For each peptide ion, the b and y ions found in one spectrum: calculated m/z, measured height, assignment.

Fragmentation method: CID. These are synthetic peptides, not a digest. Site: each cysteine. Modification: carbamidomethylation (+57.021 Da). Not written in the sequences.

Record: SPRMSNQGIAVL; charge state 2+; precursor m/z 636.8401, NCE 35
[1042.51,110] = b10
[971.47,140] = b9
[858.39,10] = b8
[801.45,30] = y8
[673.31,20] = b6
[600.37,20] = y6
[571.29,1000] = b11 2+
[559.27,20] = b5
[521.76,520] = b10 2+
[486.24,60] = b9 2+
[472.31,30] = y5
[341.19,30] = b3
[302.21,20] = y3
[231.17,30] = y2

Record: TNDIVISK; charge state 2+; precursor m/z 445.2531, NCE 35
[788.45,80] = y7
[743.39,30] = b7
[674.41,1000] = y6
[656.36,90] = b6
[559.38,260] = y5
[543.28,90] = b5
[394.73,40] = y7 2+
[347.23,330] = y3
[331.12,230] = b3
[234.14,380] = y2
[216.10,400] = b2
[147.11,50] = y1

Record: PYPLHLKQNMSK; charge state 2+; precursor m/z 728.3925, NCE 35
[1309.67,20] = b11
[1222.64,30] = b10
[1195.66,120] = y10
[1098.61,20] = y9
[1091.60,10] = b9
[985.52,110] = y8
[977.56,20] = b8
[849.50,50] = b7
[848.47,80] = y7
[735.38,50] = y6
[721.40,80] = b6
[679.87,110] = y11 2+
[655.34,60] = b11 2+
[611.82,20] = b10 2+
[608.32,80] = b5
[607.29,80] = y5
[598.33,1000] = y10 2+
[549.81,10] = y9 2+
[493.27,90] = y8 2+
[479.23,30] = y4
[471.26,20] = b4
[365.19,10] = y3
[358.18,20] = b3
[261.12,40] = b2
[234.14,10] = y2